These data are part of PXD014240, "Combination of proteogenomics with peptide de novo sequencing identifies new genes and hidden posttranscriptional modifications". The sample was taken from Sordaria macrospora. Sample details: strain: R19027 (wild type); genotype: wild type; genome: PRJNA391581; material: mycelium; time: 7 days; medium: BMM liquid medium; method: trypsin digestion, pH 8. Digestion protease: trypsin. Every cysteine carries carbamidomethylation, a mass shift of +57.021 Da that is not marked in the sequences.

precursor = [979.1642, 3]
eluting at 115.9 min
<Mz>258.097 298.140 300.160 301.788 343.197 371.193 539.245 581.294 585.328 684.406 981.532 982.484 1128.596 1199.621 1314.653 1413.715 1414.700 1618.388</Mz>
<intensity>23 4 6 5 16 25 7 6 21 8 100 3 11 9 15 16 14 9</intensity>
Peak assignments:
- y5, 585.328
- y6 +V, 684.406
- y9 +PAE, 981.532
- y10 +F, 1128.596
- y11 +A, 1199.621
- y12 +D, 1314.653
- y13 +V, 1413.715
- b4, 371.193
- b6-H2O, 581.294
- a4, 343.197
ID: AADLIDALDVGM[Oxidation]AHIVDAFPAEVPAIER
Confidence in the match: probable, 90%
Modifications: oxidation on M12
Formula: C130H207N33O42S
Calculated mass: 2934.4797 Da
Precursor mass error: -3.0 ppm
Explained intensity: 76%
Bonds covered: 8 of 27
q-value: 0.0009
Protein match: Inositol polyphosphate-related phosphatase domain-containing protein (SMACR_02726, A0A8S8ZZU0)
Species: Sordaria macrospora
Precursor neutral mass: 2934.471 Da